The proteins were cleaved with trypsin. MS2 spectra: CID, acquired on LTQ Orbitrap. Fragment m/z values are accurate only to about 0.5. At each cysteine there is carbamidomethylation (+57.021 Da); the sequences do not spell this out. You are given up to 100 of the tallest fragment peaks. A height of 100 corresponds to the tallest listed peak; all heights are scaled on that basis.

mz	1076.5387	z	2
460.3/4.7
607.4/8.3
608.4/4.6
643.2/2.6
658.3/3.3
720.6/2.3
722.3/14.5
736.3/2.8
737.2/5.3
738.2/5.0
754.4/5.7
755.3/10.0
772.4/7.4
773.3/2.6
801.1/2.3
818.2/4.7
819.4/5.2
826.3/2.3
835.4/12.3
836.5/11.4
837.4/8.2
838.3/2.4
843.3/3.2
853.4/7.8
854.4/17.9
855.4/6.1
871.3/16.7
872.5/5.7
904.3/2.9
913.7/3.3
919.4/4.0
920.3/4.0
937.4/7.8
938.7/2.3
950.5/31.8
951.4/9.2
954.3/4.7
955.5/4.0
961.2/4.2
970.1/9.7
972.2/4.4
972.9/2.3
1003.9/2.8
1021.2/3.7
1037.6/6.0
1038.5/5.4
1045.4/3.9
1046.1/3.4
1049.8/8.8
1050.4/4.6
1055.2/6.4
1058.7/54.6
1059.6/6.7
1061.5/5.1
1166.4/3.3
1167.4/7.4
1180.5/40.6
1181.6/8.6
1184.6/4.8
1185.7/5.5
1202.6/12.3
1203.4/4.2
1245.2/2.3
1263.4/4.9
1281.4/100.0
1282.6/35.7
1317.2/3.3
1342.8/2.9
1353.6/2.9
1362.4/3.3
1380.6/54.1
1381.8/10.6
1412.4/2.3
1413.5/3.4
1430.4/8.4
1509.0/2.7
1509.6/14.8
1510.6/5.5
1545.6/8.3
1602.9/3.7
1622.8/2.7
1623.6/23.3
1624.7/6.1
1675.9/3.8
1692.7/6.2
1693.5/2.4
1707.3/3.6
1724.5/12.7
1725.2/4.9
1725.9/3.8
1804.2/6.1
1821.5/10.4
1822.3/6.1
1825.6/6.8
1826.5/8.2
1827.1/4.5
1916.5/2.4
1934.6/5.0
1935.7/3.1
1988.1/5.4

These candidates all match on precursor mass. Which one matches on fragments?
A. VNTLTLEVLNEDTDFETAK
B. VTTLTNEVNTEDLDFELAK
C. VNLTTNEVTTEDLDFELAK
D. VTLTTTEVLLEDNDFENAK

Candidate C.

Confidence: 99%
Ion assignments: y4 (460.3), y5 (607.4), y6 (722.3), y7 (835.4), y8 (950.5), y10 (1180.5), y11 (1281.4), y12 (1380.6), y13 (1509.6), y14 (1623.6), y15 (1724.5), y17++ (970.1), b6 (643.2), b7 (772.4), b8 (871.3), b11 (1202.6), b13 (1430.4), b14 (1545.6), b15 (1692.7), b16 (1821.5), y9-H2O (1061.5), b8-H2O (853.4), b8-NH3 (854.4), b9-H2O (954.3), b11-H2O (1184.6), b13-NH3 (1413.5), a8 (843.3), a10 (1045.4), b7-NH3 or y13++ (755.3), b7 iso1 (773.3), b8-NH3 iso1 (855.4), b8 iso1 (872.5), y8 iso1 (951.4), y10 iso1 (1181.6), b11 iso1 (1203.4), y11 iso1 (1282.6), y12 iso1 (1381.8), y13 iso1 (1510.6), y14 iso1 (1624.7), b15 iso1 (1693.5), b16 iso1 (1822.3)